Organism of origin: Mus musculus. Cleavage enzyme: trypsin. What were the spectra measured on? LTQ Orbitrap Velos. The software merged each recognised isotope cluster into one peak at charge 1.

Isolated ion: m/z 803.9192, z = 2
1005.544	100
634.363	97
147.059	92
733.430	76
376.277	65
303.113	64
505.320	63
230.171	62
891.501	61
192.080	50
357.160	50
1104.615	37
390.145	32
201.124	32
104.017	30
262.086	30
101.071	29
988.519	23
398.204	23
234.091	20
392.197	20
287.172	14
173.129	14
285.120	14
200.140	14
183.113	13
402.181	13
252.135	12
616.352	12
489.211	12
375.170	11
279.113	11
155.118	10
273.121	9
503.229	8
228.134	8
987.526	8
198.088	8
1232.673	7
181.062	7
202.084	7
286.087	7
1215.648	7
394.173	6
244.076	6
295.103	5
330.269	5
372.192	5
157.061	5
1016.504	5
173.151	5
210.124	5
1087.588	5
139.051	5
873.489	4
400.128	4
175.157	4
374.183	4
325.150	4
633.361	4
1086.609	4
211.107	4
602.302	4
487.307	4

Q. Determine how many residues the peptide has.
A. It contains 12 residues.

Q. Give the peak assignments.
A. {"y1 +K[TMT6plex]": 376.277, "y2 +E": 505.320, "y3 +E": 634.363, "y4 +V": 733.430, "y6 +SA": 891.501, "y7 +N": 1005.544, "y8 +V": 1104.615, "y9 +Q": 1232.673, "b2 +IS": 201.124, "b3 +C[Propionamide]": 375.170, "b4 +Q": 503.229, "b5 +V": 602.302, "y2-H2O": 487.307, "y3-H2O": 616.352, "y6-H2O": 873.489, "y7-H2O": 987.526, "y7-NH3": 988.519, "y8-H2O": 1086.609, "y8-NH3": 1087.588, "y9-NH3": 1215.648, "b2-H2O": 183.113, "b3-H2O": 357.160, "a2": 173.129, "int. QV-CO": 200.140, "int. NS": 202.084, "int. QV": 228.134, "int. SC[Propionamide]-CO": 234.091, "int. SC[Propionamide]-H2O": 244.076, "int. SC[Propionamide]": 262.086, "int. NSA": 273.121, "int. C[Propionamide]Q": 303.113, "int. VNSA": 372.192, "int. SC[Propionamide]Q": 390.145, "int. C[Propionamide]QV": 402.181, "int. SC[Propionamide]QV": 489.211, "imm Q": 101.071, "whole tag": 230.171}

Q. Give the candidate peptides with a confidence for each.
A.
1) ISC[Propionamide]QVNSAVEEK[TMT6plex]	99%

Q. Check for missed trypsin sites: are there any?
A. The peptide contains none.

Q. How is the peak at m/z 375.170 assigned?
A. The identity of the m/z 375.170 peak is b3: the first 3 residues (ISC), charge 1+.

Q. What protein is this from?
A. Anillin (Anln, Q8K298), residues 973 to 984.